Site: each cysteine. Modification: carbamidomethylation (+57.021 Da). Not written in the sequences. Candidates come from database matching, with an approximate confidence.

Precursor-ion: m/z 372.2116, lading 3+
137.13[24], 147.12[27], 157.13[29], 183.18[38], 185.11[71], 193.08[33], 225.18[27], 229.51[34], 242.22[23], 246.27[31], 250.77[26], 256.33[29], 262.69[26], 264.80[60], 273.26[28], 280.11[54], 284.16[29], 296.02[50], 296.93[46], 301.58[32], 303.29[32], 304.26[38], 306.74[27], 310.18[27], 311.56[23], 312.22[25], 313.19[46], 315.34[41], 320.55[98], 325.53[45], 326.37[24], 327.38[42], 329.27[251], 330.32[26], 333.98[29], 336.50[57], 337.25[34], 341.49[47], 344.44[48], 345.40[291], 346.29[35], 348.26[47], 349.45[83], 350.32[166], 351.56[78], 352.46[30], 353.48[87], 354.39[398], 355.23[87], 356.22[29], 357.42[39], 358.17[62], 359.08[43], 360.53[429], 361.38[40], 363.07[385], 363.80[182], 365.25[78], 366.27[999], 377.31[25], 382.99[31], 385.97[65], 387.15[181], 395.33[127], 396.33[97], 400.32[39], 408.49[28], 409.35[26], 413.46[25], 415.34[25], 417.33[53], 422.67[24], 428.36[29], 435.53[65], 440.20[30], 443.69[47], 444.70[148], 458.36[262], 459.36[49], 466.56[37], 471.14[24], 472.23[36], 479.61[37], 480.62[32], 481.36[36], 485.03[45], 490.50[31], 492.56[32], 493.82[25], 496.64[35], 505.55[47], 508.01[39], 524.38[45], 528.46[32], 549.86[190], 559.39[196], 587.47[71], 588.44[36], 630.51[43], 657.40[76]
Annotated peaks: 246.27 (y2); 345.40 (y3); 458.36 (y4); 587.47 (y5); 400.32 (b3); 657.40 (b5); 329.27 (b5(2+)); 349.45 (y6-H2O(2+)); 366.27 (p-H2O(3+)); 459.36 (y4 iso1); 588.44 (y5 iso1)
Possible identities:
  DRQQEIVVK (95%)
PTMs: none | Chemical formula: C47H83N15O16 | Calculated mass: 1113.6142 Da | Observed mass: 1113.613 Da | Order not shown by the fragments: D1-Q3, V8-K9

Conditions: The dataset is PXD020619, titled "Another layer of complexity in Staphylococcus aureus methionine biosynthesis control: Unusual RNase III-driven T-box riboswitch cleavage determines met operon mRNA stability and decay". Organism(s): Staphylococcus aureus subsp. aureus str. Newman. The protein sample was treated with trypsin for digestion. Tandem mass spectra were obtained by CID. Fragments were measured at unit resolution, so match them within 0.5 m/z.